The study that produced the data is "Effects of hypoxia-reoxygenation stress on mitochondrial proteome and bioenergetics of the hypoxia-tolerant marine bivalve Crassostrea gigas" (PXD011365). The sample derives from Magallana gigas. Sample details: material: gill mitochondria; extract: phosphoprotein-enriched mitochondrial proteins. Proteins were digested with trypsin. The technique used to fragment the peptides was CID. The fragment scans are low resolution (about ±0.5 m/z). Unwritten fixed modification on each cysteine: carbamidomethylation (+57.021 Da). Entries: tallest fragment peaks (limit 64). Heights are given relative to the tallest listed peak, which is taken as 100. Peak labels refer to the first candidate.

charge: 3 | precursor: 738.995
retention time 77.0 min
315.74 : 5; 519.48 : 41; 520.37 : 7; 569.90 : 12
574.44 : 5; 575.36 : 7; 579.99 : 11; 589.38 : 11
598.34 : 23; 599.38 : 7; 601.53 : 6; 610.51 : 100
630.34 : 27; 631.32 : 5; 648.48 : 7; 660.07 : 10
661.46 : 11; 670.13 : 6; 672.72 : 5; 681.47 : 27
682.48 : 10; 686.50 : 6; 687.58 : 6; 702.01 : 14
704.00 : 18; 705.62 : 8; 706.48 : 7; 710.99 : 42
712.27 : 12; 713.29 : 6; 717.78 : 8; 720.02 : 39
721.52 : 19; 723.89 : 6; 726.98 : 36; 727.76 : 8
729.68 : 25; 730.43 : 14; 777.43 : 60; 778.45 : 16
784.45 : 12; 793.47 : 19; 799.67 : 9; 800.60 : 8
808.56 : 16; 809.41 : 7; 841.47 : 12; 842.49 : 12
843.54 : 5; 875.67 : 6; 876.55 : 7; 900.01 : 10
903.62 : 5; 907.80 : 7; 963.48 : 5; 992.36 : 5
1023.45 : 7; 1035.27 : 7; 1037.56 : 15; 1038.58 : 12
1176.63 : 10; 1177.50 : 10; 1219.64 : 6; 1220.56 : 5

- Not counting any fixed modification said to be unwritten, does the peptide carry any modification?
  Negative.

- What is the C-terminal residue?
  Arginine (R)

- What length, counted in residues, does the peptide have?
  The peptide is 20 residues long.

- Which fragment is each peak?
  y5	630.34
y5^2	315.74
y6 +F	777.43
y7 +V	876.55
y8 +S	963.48
y12^2	648.48
y16^2	900.01
b10^2	569.90
b11^2 +G	598.34
b14^2 +GSV	720.02
b15^2 +F	793.47
b11-H2O^2	589.38
b13-H2O^2	661.46
b14-H2O^2	710.99
b15-H2O^2	784.45
y5 iso1	631.32
y6 iso1	778.45

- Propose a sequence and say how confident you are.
  ADDDKCQSFAGGSVFPQETR
Reliability: 99%
Could also be: none

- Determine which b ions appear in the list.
  b10, b11, b14 and b15.